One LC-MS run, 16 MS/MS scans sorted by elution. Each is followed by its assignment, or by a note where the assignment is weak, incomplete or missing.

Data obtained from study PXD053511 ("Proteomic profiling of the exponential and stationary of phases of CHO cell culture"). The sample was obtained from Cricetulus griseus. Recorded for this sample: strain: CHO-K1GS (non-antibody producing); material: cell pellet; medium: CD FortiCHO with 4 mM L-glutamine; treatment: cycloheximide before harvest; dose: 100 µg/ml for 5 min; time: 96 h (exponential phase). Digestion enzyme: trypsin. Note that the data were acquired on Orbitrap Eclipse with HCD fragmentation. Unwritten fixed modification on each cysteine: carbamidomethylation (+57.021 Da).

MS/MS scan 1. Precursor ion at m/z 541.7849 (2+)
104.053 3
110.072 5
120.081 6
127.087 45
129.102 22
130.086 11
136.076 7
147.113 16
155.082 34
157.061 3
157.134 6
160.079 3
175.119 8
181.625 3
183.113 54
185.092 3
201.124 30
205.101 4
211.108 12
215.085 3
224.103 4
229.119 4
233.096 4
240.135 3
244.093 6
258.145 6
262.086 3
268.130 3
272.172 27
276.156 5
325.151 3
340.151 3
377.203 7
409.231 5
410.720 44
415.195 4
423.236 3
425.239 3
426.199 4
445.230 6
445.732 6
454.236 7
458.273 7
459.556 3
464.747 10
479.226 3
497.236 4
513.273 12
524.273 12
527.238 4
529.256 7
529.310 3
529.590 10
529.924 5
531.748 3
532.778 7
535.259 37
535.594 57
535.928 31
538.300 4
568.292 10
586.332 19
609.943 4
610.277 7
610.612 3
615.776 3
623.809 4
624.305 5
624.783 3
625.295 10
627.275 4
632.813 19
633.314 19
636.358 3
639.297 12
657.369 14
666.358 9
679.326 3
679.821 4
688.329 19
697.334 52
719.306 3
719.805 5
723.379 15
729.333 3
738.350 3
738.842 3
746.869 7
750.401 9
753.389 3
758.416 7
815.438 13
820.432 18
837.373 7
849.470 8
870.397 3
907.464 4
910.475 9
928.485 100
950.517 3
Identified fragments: 175.119 y1 +R; 458.273 y4 +P[Oxidation]GL; 529.310 y5 +A; 586.332 y6 +G; 657.369 y7 +A; 758.416 y8 +T; 815.438 y9 +G; 928.485 y10 +P[Oxidation]; 464.747 y10^2+; 513.273 y11^2+ +P; 155.082 b2 +GP; 268.130 b3 +P[Oxidation]; 325.151 b4 +G; 426.199 b5 +T; 497.236 b6 +A; 625.295 b8 +GA; 738.350 b9 +P[Oxidation]; 910.475 y10-18; 479.226 b6-18; 127.087 a2; 240.135 a3; 532.778 prec-18^2+
Best candidate: GPP[Oxidation]GTAGAP[Oxidation]GLR
Estimated confidence: probable
Runners-up: none found
Formula: C45H75N15O16
Matched intensity: 29%
Order taken from the database: G10-L11

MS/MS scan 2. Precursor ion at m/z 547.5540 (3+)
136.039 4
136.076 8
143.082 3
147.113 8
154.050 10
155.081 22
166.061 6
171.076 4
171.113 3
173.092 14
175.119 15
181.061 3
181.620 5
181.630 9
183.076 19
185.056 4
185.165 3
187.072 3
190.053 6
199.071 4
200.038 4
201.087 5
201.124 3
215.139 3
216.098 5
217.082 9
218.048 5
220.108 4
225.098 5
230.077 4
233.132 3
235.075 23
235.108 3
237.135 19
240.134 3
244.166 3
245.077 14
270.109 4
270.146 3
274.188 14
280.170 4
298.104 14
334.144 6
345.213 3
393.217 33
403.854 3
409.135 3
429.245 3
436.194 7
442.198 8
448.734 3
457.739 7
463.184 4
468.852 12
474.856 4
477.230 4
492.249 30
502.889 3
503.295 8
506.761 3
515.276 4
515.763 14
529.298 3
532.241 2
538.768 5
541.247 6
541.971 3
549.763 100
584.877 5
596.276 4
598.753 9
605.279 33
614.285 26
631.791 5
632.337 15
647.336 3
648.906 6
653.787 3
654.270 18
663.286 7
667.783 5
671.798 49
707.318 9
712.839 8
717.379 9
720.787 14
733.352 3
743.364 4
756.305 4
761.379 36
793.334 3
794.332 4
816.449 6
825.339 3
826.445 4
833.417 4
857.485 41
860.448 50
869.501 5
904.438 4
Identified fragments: 175.119 y1 +R; 274.188 y2 +V; 280.170 y4^2+ +RE; 393.217 y6^2+ +PE; 457.739 y7^2+ +E; 598.753 y9^2+ +DS[Phospho]; 720.787 y11^2+ +DE; 756.305 y12^2+ +A; 201.087 b2 +EA; 448.734 y7-18^2+; 492.249 y8-98^2+; 549.763 y9-98^2+; 614.285 y10-98^2+; 654.270 y10-18^2+; 671.798 y11-98^2+; 707.318 y12-98^2+; 183.076 b2-18; 298.104 b3-18; 173.092 a2; 187.072 internal AD; 217.082 internal DE-28; 245.077 internal DE
Best candidate: EADEDS[Phospho]EPEREVR
Estimated confidence: secure
Runners-up: none found
Formula: C61H98N19O32P
Matched intensity: 42%
Order taken from the database: D3-E4, D5-S6, P8-E9, R10-E11

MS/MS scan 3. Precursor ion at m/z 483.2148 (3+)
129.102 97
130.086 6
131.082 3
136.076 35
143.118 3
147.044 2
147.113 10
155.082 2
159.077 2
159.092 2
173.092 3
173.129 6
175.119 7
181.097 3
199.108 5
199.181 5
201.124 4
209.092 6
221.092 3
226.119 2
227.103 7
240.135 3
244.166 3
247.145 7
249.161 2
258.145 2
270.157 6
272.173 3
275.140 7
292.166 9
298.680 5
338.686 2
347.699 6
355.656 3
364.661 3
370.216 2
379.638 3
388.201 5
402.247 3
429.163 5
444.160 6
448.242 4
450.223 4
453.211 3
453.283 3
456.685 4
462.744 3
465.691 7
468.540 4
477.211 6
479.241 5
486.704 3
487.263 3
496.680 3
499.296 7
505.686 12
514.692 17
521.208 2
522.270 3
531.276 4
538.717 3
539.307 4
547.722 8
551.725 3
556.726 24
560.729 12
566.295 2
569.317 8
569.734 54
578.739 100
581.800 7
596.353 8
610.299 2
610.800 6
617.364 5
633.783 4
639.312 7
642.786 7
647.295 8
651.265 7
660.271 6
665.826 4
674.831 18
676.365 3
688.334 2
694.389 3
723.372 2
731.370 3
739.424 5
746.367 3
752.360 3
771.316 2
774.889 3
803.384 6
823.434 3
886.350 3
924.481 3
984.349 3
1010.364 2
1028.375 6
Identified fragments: 147.113 y1 +K; 448.242 y4 +TAE; 364.661 y6^2+ +E[Cation:Ca]L; 465.691 y8^2+ +SD; 578.739 y10^2+ +PE; 642.786 y11^2+ +K; 292.166 b2 +YK; 444.160 b7^2+; 651.265 b11^2+; 129.102 y1-18; 130.086 y1-17; 258.145 y2-18; 355.656 y6-18^2+; 456.685 y8-18^2+; 521.208 y9-18^2+; 569.734 y10-18^2+; 633.783 y11-18^2+; 275.140 b2-17; 477.211 prec-18^3+; 429.163 internal PESD; 136.076 imm Y
Best candidate: YKPESDELTAEK and a calcium ion in place of two protons (+37.947 Da), position not fixed by the fragments
Estimated confidence: probable
Runners-up: none found

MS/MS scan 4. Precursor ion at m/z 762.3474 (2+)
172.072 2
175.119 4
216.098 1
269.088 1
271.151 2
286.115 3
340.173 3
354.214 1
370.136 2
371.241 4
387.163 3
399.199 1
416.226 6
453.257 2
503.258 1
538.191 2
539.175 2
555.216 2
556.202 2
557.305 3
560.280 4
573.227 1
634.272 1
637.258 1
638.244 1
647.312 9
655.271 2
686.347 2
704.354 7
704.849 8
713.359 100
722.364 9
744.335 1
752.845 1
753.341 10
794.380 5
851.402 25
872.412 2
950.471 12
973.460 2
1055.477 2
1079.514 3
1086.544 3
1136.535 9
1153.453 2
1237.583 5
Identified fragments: 175.119 y1 +R; 371.241 y3 +PV; 557.305 y5 +GE; 686.347 y6 +E; 872.412 y8 +GE; 973.460 y9 +T; 1086.544 y10 +L; 271.151 b2 +RN; 1153.453 b10; 354.214 y3-17; 340.173 b3-98; 453.257 b4-98; 634.272 b5-18; 1055.477 b10-98; 713.359 prec-98^2+; 753.341 prec-18^2+
Best candidate: RNS[Phospho]LTGEEGEPVR
Estimated confidence: probable
Runners-up: none found
Formula: C58H99N20O26P
Matched intensity: 52%
Order taken from the database: R1-N2, G6-E7, G9-E10, P11-V12

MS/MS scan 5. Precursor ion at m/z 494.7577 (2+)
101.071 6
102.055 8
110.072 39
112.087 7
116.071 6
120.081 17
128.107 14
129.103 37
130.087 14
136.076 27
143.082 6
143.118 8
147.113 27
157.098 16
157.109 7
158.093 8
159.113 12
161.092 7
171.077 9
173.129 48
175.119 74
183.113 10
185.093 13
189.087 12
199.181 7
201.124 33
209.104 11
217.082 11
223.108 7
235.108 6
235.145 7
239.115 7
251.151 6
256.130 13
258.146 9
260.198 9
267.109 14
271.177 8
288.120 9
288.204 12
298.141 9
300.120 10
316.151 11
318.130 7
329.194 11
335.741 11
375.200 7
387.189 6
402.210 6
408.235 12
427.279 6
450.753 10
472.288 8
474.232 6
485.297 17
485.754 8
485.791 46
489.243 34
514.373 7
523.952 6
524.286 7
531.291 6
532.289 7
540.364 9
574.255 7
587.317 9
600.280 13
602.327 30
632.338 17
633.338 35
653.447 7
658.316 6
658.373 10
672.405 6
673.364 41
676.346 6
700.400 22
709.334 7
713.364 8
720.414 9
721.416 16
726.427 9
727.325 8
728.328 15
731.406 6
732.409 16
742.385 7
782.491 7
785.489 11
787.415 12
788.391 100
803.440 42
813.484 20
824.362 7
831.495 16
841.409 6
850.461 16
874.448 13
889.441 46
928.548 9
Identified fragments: 175.119 y1 +R; 375.200 y3 +AT[Formyl]; 489.243 y4 +N; 602.327 y5 +L; 673.364 y6 +A; 788.391 y7 +D; 889.441 y8 +T; 201.124 b2 +VT; 316.151 b3 +D; 387.189 b4 +A; 157.109 y1-18; 158.093 y1-17; 183.113 b2-18; 298.141 b3-18; 173.129 a2; 485.754 prec-18^2+; 288.120 internal TDA; 112.087 imm R-17
Best candidate: VTDALNAT[Formyl]R
Estimated confidence: probable
Runners-up: none found
Formula: C40H69N13O16
Matched intensity: 33%
Order taken from the database: A7-T8

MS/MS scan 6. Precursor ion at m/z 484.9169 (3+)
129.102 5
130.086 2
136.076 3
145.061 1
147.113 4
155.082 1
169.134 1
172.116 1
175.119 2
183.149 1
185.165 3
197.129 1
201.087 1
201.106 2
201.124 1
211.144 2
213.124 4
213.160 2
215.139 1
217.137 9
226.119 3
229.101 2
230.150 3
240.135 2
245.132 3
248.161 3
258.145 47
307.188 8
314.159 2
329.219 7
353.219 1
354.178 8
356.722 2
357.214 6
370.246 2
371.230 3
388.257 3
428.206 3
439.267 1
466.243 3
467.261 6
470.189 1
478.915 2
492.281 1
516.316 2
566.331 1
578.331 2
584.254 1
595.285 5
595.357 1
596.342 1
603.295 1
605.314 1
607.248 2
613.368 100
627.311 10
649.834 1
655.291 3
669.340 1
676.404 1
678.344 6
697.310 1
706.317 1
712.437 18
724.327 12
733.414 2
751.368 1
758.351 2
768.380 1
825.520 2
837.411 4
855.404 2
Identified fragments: 147.113 y1 +K; 248.161 y2 +T; 605.314 y5 +DLE; 733.414 y6 +K; 492.281 y8^2+ +HI; 649.834 y11^2+ +AED; 678.344 y12^2+ +G; 155.082 b2 +PG; 226.119 b3 +A; 470.189 b5 +ED; 607.248 b6 +H; 603.295 b11^2+; 129.102 y1-18; 130.086 y1-17; 230.150 y2-18; 669.340 y12-18^2+; 478.915 prec-18^3+
Best candidate: PGAEDHIKDLETK
Estimated confidence: probable
Runners-up: none found
Formula: C62H101N17O23
Matched intensity: 11%
Order taken from the database: E4-D5, D9-E11

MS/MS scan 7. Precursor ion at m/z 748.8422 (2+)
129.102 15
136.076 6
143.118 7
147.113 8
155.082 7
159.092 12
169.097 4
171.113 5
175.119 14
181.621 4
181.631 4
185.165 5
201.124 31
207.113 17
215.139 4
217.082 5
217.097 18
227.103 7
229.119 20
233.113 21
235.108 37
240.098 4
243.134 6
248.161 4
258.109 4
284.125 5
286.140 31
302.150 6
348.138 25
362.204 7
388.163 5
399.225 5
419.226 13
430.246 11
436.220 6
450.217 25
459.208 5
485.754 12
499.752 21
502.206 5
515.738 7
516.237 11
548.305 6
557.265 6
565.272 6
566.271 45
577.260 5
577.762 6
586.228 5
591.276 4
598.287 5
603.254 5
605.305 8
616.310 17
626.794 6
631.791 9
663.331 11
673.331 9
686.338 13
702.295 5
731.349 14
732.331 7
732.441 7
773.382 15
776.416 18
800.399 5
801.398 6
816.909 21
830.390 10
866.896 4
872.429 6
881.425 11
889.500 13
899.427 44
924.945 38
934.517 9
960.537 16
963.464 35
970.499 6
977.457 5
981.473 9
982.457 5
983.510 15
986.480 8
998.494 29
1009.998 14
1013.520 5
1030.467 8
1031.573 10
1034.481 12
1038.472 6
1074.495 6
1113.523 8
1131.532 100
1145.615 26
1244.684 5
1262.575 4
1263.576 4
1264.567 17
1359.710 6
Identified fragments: 233.113 y2 +VD; 459.208 y4 +PE; 702.295 y7 +GEG; 830.390 y8 +K; 977.457 y9 +F; 1034.481 y10 +G; 1131.532 y11 +P; 566.271 y11^2+; 1262.575 y12 +M; 631.791 y12^2+; 235.108 b2 +FS; 1038.472 b10; 1264.567 b12 +PE; 1113.523 y11-18; 557.265 y11-18^2+; 217.097 b2-18; 348.138 b3-18; 207.113 a2; 284.125 internal EGP; 302.150 internal PGF; 430.246 internal PGFK; 616.310 internal PGFKGE; 1263.576 y12 iso1
Best candidate: FSMPGFKGEGPEVD
Estimated confidence: secure
Runners-up: none found
Formula: C67H97N15O22S
Matched intensity: 32%
Order taken from the database: F1-S2, G8-G10, P11-E12, V13-D14

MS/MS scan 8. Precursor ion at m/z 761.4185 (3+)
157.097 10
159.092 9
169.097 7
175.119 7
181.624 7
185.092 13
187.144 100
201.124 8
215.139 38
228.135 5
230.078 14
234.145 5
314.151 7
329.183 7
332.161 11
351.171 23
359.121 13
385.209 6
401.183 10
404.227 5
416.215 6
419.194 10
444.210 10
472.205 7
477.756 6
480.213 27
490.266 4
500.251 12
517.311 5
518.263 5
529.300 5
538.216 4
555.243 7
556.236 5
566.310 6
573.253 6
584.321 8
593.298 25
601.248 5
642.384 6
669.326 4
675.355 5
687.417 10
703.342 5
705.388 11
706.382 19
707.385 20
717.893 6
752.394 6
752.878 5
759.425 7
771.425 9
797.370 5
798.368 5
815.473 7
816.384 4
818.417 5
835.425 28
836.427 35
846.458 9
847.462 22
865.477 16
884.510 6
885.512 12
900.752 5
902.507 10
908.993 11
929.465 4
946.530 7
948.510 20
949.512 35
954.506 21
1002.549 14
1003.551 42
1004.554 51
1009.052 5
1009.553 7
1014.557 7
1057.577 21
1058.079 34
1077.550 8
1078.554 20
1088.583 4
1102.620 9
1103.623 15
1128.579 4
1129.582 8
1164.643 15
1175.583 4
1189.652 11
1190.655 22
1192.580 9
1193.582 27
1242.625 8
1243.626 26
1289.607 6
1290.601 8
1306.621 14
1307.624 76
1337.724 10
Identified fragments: 584.321 y5; 954.506 y9; 477.756 y9^2+; 1164.643 y11 +PI; 865.477 y16^2+; 908.993 y17^2+ +S; 1009.052 y19^2+ +SI; 1057.577 y20^2+ +P; 705.388 y20^3+; 169.097 b2 +PA; 159.092 imm W; 1009.553 y19^2+ iso1; 1058.079 y20^2+ iso1
Best candidate: PAPSISPGPWKPIPSVSPGPWK
Estimated confidence: probable
Runners-up: none found
Formula: C110H164N26O27
Matched intensity: 13%
Order taken from the database: P1-A2, S4-I5, P7-K11, P12-I13, P14-S17, P18-K22

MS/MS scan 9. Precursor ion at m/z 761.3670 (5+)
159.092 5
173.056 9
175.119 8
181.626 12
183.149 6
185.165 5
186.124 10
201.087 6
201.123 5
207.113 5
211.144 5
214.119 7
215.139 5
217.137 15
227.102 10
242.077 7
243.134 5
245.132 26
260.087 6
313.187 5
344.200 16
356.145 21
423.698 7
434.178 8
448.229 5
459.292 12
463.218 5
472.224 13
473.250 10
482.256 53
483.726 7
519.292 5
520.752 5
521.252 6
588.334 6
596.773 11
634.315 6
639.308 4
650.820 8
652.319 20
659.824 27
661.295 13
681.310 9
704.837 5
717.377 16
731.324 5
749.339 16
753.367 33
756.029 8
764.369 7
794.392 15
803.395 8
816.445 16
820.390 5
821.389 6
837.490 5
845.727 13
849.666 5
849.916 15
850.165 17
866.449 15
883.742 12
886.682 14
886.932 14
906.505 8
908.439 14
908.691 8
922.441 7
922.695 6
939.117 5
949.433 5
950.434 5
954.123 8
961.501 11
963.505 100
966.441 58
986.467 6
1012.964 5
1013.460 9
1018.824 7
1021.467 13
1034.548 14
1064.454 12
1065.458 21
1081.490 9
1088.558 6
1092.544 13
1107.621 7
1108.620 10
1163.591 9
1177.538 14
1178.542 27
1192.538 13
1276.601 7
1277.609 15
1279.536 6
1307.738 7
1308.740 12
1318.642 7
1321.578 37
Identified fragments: 181.626 y3^2+ +SKK; 459.292 y4 +P; 588.334 y5 +E; 717.377 y6 +E; 816.445 y7 +V; 963.505 y8 +F; 482.256 y8^2+; 1034.548 y9 +A; 1163.591 y10 +E; 1012.964 y18^2+; 1081.490 y19^2+ +H; 845.727 y22^3+ +PYL; 883.742 y23^3+ +N; 173.056 b2 +N[Deamidated]G; 260.087 b3 +S; 749.339 b6 +FWR; 423.698 b7^2+ +P; 472.224 b8^2+ +P; 520.752 b9^2+ +P; 634.315 b11^2+ +LN; 764.369 b13^2+ +PY; 473.250 y8-18^2+; 242.077 b3-18; 731.324 b6-18; 463.218 b8-18^2+; 313.187 internal PSK; 356.145 internal EEP; 519.292 internal PPPLN; 159.092 imm W; 521.252 b9^2+ iso1; 1013.460 y18^2+ iso1
Best candidate: N[Deamidated]GSFWRPPPLNPYLHGMSEEQEAEAFVEEPSKK with an M+1 precursor
Estimated confidence: probable
Runners-up: none found
Formula: C171H249N43O54S
Matched intensity: 35%
Order taken from the database: N1-G2, F4-R6, P12-Y13, G16-A23, S31-K33

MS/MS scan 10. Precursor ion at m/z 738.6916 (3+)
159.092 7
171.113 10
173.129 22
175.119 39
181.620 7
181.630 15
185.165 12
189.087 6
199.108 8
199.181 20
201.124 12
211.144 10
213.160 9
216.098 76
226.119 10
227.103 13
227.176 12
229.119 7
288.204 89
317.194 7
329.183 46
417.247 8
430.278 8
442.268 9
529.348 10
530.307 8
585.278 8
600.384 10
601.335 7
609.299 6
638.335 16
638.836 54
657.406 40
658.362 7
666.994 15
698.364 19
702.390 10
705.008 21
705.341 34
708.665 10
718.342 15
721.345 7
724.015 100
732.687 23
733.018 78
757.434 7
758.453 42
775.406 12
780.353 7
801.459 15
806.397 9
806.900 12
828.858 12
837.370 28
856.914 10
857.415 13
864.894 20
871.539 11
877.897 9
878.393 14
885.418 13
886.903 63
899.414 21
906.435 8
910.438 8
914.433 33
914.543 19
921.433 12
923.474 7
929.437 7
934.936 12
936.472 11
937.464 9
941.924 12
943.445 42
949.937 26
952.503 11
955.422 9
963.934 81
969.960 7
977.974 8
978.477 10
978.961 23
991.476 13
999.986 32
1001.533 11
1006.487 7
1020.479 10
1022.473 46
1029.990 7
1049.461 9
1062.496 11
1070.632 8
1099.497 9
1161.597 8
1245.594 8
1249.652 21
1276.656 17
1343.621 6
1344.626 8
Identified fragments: nothing assigned
Best candidate: not identified

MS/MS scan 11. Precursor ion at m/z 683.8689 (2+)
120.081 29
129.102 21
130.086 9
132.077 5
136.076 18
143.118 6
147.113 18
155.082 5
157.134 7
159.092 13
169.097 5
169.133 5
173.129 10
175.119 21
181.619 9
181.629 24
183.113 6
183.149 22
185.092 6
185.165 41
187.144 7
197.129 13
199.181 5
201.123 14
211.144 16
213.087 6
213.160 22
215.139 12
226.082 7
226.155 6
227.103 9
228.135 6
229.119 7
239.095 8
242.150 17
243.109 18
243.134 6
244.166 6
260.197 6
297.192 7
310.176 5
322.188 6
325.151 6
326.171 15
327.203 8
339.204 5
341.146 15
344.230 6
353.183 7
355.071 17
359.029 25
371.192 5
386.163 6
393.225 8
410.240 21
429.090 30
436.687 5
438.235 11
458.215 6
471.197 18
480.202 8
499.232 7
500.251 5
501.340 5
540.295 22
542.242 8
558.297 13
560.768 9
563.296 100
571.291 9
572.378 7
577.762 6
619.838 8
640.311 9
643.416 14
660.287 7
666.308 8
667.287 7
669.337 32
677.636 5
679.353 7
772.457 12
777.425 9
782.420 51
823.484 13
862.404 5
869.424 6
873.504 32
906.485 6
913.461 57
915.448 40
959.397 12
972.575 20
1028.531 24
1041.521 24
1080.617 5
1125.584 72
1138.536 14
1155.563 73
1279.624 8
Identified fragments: 147.113 y1 +K; 310.176 y2 +Y; 558.297 y4 +TF; 915.448 y7 +DT[Formyl]I; 1028.531 y8 +L; 1125.584 y9 +P; 563.296 y9^2+; 619.838 y10^2+ +L; 242.150 b3 +GAL; 339.204 b4 +P; 129.102 y1-18; 130.086 y1-17; 326.171 internal PLD; 120.081 imm F; 136.076 imm Y
Best candidate: GALPLDT[Formyl]ITFYK
Estimated confidence: probable
Runners-up: none found
Formula: C65H99N13O19
Matched intensity: 27%
Order taken from the database: G1-A2, D6-I8, T9-F10

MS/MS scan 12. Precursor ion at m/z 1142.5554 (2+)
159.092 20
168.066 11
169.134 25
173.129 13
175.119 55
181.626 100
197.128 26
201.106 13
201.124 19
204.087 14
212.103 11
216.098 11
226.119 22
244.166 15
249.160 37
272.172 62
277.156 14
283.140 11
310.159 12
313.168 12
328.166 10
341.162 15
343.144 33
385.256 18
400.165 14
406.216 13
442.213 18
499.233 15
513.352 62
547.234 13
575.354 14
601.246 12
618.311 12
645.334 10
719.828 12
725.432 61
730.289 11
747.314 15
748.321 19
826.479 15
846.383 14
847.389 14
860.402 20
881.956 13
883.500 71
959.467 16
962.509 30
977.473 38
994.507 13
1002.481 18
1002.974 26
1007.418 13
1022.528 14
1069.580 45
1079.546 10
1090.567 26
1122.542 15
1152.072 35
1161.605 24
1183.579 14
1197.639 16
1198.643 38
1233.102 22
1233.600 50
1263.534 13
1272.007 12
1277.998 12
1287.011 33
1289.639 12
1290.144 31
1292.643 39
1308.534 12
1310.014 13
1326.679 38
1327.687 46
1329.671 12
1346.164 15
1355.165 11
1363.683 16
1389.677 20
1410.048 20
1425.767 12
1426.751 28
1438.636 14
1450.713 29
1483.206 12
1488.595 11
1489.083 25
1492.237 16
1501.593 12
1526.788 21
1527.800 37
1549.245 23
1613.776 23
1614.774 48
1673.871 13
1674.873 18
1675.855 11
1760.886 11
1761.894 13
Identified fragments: 175.119 y1 +R; 575.354 y5; 962.509 y9; 1090.567 y10 +Q; 1161.605 y11 +A; 1292.643 y12 +M; 1363.683 y13 +A; 1450.713 y14 +S; 1613.776 y15 +Y; 977.473 y18^2+ +PGW; 201.124 b2 +SL; 173.129 a2; 159.092 imm W; 1614.774 y15 iso1
Best candidate: SLEPGWYSAMAQGQAMSTLVR with an M+1 precursor
Estimated confidence: secure
Runners-up: none found
Formula: C99H155N27O31S2
Matched intensity: 18%
Order taken from the database: S1-L2, P4-W6, G13-M16, S17-V20

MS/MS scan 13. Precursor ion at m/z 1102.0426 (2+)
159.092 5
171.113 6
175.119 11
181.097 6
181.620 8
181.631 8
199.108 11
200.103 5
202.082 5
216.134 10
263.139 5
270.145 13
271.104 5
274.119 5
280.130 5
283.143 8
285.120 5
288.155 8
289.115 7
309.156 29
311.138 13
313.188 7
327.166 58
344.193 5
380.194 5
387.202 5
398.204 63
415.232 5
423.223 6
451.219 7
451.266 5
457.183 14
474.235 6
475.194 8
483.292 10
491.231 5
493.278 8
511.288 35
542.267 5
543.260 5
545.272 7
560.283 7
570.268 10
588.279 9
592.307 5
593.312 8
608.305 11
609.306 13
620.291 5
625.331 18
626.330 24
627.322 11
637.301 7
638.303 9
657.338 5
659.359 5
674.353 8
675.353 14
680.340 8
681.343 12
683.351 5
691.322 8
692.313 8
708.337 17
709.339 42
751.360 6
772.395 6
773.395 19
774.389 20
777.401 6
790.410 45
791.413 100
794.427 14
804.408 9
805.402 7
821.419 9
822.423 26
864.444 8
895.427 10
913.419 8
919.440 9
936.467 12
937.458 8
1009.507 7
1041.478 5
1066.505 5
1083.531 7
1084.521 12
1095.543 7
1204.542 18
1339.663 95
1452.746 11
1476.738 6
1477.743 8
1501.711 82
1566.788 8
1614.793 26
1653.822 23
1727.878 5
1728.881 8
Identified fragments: 175.119 y1 +R; 913.419 y8; 1041.478 y9 +Q; 1204.542 y10 +Y; 1501.711 y13 +PTV; 751.360 y13^2+; 1614.793 y14 +L; 1727.878 y15 +I; 864.444 y15^2+; 202.082 b2 +SN; 289.115 b3 +S; 475.194 b4 +W; 588.279 b5 +I; 545.272 y5-17; 708.337 y6-17; 271.104 b3-18; 457.183 b4-18; 570.268 b5-18; 683.351 b6-18; 560.283 a5; 159.092 imm W; 709.339 y6-17 iso1; 1728.881 y15 iso1
Best candidate: SNSWILPTVYQGMYNATTR with an M+1 precursor
Estimated confidence: secure
Runners-up: none found
Formula: C98H148N26O30S
Matched intensity: 23%
Order taken from the database: S1-N2, P7-V9, G12-T18

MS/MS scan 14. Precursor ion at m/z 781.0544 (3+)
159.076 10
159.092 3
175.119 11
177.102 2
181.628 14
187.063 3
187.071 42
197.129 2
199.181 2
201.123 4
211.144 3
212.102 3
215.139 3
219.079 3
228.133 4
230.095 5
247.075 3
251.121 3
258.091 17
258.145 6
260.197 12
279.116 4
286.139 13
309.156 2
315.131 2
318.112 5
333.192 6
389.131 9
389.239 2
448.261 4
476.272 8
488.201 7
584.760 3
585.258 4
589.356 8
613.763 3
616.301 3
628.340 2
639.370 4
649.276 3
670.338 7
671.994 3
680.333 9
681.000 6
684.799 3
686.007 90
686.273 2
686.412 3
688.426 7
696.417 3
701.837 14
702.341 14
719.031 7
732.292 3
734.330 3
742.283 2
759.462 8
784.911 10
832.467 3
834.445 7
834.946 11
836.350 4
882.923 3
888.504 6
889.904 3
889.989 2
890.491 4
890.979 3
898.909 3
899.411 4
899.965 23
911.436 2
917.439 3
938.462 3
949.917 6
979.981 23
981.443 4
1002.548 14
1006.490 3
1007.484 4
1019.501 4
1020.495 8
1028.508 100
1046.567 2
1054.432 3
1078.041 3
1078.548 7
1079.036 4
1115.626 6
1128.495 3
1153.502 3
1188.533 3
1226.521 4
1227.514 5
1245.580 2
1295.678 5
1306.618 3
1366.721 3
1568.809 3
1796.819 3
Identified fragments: nothing assigned
Best candidate: no confident match

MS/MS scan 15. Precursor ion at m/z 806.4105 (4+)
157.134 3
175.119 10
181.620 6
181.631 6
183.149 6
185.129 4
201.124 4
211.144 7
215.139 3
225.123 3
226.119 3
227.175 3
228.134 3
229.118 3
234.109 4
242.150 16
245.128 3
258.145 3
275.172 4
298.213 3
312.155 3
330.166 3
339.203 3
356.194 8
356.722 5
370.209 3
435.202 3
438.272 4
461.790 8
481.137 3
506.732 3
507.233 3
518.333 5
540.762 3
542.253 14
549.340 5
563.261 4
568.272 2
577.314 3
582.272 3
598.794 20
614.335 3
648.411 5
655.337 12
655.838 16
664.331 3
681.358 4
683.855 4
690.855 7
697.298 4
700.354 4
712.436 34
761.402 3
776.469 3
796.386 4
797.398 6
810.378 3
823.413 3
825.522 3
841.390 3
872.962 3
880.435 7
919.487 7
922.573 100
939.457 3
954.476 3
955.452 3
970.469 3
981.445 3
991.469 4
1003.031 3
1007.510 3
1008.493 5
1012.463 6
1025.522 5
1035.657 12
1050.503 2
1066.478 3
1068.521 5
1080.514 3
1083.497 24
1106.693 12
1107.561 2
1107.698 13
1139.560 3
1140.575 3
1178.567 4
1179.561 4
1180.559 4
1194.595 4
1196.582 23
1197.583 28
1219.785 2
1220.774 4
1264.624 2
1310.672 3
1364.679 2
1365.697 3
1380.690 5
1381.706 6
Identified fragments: 175.119 y1 +R; 226.119 y3^2+ +EF; 582.272 y4 +M; 697.298 y5 +D; 810.378 y6 +L; 981.445 y8 +GN; 797.398 b8; 1025.522 b10 +ID; 872.962 b16^2+; 1007.510 b10-18
Best candidate: SPVDELVGIDYSLLKDPVVSNGNLDMEFR with an M+1 precursor
Estimated confidence: probable
Runners-up: none found
Formula: C142H225N35O48S
Matched intensity: 6%
Order taken from the database: S1-G8, I9-D10, Y11-D16, P17-N21, G22-N23, E27-F28

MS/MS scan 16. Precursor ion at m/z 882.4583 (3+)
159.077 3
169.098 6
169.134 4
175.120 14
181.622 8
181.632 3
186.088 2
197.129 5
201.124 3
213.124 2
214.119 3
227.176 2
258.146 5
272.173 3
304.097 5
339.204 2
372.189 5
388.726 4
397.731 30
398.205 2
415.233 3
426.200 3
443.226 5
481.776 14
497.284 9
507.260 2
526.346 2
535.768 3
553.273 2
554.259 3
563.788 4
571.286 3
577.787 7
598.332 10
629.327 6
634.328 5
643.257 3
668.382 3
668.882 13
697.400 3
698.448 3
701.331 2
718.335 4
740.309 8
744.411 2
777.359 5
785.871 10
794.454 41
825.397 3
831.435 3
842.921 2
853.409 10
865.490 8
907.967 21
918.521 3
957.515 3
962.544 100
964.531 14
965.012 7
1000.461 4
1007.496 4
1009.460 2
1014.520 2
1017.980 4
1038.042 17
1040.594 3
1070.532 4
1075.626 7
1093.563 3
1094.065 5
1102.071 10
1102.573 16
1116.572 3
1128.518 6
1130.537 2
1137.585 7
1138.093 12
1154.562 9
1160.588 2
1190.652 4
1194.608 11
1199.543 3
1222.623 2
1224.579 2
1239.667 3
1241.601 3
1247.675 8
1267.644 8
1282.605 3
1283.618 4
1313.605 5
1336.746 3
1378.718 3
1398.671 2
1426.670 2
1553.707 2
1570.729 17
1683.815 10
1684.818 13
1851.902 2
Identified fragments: nothing assigned
Best candidate: unidentified